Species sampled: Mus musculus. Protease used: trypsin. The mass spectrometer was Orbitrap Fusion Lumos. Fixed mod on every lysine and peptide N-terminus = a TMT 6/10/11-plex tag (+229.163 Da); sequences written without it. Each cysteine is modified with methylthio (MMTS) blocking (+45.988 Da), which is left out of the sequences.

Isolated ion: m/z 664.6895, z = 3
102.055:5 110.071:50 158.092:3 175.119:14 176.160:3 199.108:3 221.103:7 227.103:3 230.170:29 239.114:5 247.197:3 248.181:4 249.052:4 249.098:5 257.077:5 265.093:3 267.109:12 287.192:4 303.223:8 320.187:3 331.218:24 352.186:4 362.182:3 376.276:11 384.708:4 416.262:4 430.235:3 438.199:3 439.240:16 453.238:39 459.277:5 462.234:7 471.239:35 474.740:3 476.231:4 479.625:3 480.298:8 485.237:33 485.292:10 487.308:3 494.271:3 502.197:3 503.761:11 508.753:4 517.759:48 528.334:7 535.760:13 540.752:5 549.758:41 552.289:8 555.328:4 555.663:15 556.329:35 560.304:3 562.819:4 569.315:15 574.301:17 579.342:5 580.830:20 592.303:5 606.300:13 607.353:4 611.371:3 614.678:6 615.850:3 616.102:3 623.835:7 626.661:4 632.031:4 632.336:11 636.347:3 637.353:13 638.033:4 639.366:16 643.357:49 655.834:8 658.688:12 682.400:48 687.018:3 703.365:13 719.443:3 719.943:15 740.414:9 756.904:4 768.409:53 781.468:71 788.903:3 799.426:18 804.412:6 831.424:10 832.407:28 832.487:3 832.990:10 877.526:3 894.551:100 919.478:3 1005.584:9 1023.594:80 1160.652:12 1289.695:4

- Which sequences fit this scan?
  TPGAM[Oxidation]EHELVLH[Oxidation]QLR
Estimated confidence: fairly confident, 90%

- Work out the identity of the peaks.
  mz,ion
175.12,y1 +R
416.26,y3 +QL
569.32,y4 +H[Oxidation]
682.40,y5 +L
781.47,y6 +V
894.55,y7 +L
1023.59,y8 +E
1160.65,y9 +H
580.83,y9++
1289.70,y10 +E
831.42,y14++
331.22,b1 +T
485.29,b3 +PG
556.33,b4 +A
703.37,b5 +M[Oxidation]
832.41,b6 +E
485.24,b7++ +H
549.76,b8++ +E
606.30,b9++ +L
655.83,b10++ +V
788.90,b12++ +LH[Oxidation]
158.09,y1-NH3
552.29,y4-NH3
877.53,y7-NH3
1005.58,y8-H2O
636.35,y10-H2O++
799.43,y14-CH4SO++
639.37,b5-CH4SO
768.41,b6-CH4SO
476.23,b7-H2O++
540.75,b8-H2O++
303.22,a1
528.33,a4
804.41,a6
643.36,p-CH4SO+++
658.69,p-H2O+++
239.11,internal EH-CO
249.10,internal EH-H2O
267.11,internal EH
494.27,internal VLH[Oxidation]Q
502.20,internal PGAM[Oxidation]E
102.06,imm. E
110.07,imm. H
230.17,intact tag

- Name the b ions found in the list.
  b1, b3, b4, b5, b6, b7, b8, b9, b10 and b12.

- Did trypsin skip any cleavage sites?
  No, none.

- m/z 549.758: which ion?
  The peak at m/z 549.758 is b8++: the first 8 residues (TPGAMEHE), charge 2+.